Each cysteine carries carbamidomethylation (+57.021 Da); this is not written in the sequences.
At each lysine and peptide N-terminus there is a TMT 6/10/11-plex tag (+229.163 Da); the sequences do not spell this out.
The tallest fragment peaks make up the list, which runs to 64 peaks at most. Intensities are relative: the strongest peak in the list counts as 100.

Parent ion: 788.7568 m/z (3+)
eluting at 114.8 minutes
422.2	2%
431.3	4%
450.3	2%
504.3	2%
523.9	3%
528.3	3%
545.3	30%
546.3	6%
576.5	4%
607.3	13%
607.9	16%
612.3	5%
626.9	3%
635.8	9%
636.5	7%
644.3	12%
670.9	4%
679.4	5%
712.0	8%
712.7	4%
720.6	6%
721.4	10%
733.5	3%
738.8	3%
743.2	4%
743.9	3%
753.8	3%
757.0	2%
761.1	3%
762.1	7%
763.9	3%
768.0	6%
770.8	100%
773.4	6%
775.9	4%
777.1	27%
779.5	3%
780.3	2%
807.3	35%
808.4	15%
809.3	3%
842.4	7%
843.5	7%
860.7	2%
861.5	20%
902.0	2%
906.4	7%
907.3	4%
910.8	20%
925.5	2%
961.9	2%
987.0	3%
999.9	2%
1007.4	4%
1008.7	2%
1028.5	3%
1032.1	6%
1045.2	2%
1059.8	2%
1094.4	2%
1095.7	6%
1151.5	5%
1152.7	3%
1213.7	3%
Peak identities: 770.8 b14-H2O(2+), 807.3 y6, 545.3 y4, 910.8 b16(2+), 808.4 y6 isotope, 607.3 b10(2+), 644.3 y5, 635.8 b11(2+), 906.4 y7, 842.4 b6, 546.3 y4 isotope, 1151.5 y10, 907.3 y7 isotope, 431.3 y3, 1213.7 b10, 1028.5 b8, 1152.7 y10 isotope, 1094.4 y9
Best candidate: LVAVMVGENAGSTVYVNQQR
Posterior probability: 0.99
Not ruled out: none found
Formula: C99[13C]4H171N28[15N]O32S; Calculated monoisotopic mass: 2363.2470 Da; Explained intensity: 55%; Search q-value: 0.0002; Source protein: Bifunctional protein FolD (PAPYR_2026, A0ABQ8UQM9); Protein's organism: Paratrimastix pyriformis; Order not shown by the fragments: L1-V6, G7-E8, N9-A10, S12-T13, Q18-R20

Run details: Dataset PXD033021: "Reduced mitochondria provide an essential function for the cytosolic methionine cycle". Species of origin: Paratrimastix pyriformis. Sample conditions: material: cells; tmt channels: differential centrifugation subcellular fractions (LOPIT). Proteolytic enzyme: trypsin. The measurements used Orbitrap Fusion as the mass spectrometer and CID for fragmentation. The fragment scans are low resolution (about ±0.5 m/z).